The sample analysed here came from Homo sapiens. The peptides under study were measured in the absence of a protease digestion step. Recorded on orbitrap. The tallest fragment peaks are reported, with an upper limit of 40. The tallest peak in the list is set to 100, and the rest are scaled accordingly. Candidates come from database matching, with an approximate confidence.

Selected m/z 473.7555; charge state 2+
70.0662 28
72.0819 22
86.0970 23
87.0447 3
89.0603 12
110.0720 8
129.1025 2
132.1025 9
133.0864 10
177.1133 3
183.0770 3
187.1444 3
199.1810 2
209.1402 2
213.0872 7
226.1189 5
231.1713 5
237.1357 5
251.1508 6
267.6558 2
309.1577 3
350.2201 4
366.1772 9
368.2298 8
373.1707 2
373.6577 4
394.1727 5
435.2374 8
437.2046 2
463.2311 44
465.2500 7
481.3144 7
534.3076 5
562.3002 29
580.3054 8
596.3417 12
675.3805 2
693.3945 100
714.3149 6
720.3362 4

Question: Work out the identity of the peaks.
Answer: 693.39: y6, 463.23: int(PDLH), 562.30: int(PDLHV), 70.07: imm. P, 86.10: imm. L/I, 72.08: imm. V, 596.34: y5, 132.10: y1, 366.18: int(DLH), 368.23: y3, 110.07: imm. H, 481.31: y4, 213.09: int(PD), 465.25: int(DLHV), 251.15: int(LH), 237.14: int(HV), 231.17: y2, 226.12: a3, 350.22: y3-H2O, 183.08: b2, 209.14: int(HV-CO), 675.38: y6-H2O

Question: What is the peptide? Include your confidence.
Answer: (pyro)-QAAPDLHVL
Certainty: 99%
Other possibilities: nothing close

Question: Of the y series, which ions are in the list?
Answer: y1, y2, y3, y4, y5 and y6.

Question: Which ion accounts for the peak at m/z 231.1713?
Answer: The m/z 231.1713 peak is y2, meaning the last 2 residues (VL), charge 1+.